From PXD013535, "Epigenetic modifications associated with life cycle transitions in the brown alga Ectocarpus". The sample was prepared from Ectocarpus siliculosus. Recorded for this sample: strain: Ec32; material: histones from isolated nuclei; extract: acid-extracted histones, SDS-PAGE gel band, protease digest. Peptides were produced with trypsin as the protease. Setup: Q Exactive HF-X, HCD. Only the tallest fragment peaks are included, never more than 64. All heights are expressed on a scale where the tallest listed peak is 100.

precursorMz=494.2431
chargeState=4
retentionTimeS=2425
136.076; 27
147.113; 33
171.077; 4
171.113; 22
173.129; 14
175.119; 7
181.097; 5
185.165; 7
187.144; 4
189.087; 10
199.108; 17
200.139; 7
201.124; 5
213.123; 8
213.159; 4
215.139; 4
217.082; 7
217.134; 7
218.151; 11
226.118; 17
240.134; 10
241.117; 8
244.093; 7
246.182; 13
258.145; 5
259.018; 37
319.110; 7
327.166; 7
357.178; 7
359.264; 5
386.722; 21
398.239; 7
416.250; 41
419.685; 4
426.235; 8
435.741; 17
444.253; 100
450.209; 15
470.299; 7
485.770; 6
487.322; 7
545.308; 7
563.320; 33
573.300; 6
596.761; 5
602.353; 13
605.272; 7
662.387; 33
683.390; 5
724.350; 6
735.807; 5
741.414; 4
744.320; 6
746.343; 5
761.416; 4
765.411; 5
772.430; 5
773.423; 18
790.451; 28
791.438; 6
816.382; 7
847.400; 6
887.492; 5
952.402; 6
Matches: {"KEPFFHGHDNYDQLVK": "90%"}
Intensity explained: 21% | From protein: non-specific serine/threonine protein kinase (Esi_0174_0014, D8LGL7) | Protein positions: 224-239 | Order not fixed by the main ion series: K1-E2, P3-N10
Peak identities: 136.076: imm Y, 147.113: y1, 240.134: b2-H2O, 241.117: b2-NH3, 246.182: y2, 258.145: b2, 357.178: int(DQL), 359.264: y3, 470.299: y4-NH3, 487.322: y4, 596.761: b10-NH3(2+), 602.353: y5, 605.272: b10(2+), 735.807: b12-NH3(2+), 744.320: b12(2+), 765.411: y6
Probably mixed in: TPQVFPTAK (2+, m/z 494.78): 199.108: b2, 218.151: y2, 327.166: b3, 416.250: y4, 426.235: b4, 563.320: y5, 573.300: b5, 662.387: y6, 887.492: y8